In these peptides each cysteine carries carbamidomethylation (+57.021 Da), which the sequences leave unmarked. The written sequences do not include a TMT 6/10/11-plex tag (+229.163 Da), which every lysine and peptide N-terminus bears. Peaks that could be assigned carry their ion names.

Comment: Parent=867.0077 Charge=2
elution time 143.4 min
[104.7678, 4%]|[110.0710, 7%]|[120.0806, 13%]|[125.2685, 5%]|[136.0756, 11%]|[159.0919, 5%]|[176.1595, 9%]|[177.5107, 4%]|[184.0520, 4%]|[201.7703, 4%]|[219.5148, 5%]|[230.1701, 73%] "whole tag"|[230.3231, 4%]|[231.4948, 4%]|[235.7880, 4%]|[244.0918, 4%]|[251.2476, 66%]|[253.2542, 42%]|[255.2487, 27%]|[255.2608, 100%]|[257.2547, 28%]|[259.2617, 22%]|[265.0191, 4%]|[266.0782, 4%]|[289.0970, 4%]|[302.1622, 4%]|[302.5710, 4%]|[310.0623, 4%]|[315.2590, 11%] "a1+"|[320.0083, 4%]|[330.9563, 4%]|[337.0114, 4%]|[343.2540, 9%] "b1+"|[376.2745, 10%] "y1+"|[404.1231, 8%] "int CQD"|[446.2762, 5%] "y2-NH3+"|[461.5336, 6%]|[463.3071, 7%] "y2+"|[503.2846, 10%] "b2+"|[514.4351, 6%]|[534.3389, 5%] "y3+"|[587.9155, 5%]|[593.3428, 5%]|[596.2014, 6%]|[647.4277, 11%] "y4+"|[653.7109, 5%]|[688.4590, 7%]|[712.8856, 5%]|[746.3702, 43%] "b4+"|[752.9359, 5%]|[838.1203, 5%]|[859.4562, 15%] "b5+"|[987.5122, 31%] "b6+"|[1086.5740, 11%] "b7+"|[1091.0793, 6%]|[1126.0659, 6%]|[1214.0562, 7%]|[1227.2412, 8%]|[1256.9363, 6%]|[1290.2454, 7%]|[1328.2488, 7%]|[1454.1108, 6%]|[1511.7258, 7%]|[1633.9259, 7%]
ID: ICQDLQVLASK, probability 99%
Modifications: only the fixed ones; Precursor error: +2.9 ppm; Bonds covered: 9 of 10; Source protein: Propionyl-CoA carboxylase beta chain, mitochondrial (MGAL_10B075948, A0A8B6EPF5); Residues: 311-321

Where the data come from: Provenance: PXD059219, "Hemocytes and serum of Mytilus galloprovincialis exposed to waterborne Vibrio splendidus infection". The sample material stems from Mytilus galloprovincialis. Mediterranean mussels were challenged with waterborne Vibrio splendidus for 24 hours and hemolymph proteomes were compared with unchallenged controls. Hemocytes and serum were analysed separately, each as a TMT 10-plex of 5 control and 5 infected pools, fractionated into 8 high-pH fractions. Digestion protease: trypsin. Run on LTQ Orbitrap Elite.